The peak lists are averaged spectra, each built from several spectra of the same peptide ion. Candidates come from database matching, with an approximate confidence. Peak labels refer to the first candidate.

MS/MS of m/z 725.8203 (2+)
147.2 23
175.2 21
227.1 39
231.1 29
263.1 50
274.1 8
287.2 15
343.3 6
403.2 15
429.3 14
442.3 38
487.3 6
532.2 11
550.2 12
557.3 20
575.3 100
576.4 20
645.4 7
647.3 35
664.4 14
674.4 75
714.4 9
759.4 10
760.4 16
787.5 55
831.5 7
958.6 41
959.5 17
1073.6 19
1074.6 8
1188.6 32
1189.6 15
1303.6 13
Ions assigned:
y_5 575.3
y_6 674.4
y_7 787.5
b_2 263.1
y_9 958.6
y_4-H2O or y_8-H2O²⁺ 442.3
b_6-NH3 647.3
y_11 1188.6
y_2-NH3 231.1
y_1 147.2
y_5-H2O 557.3
y_5+i 576.4
y_10 1073.6
y_9+i 959.5
b_7-NH3 760.4
y_11+i 1189.6
b_6 664.4
y_12 1303.6
b_5 550.2
b_5-H2O 532.2
b_7-H2O 759.4
y_10+i 1074.6
Interpretation: FDDDGNLVDPDTK
Estimated confidence: near certain, 99%
Mods: none | Calculated monoisotopic mass: 1449.6260 Da | Intensity explained: 82% | Bonds covered: 9 of 12 | Residues the ladder does not order: D9-T12

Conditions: Sample from Zea mays. Note that fragmentation was by HCD. MS2 resolution: low (0.5 m/z tolerance).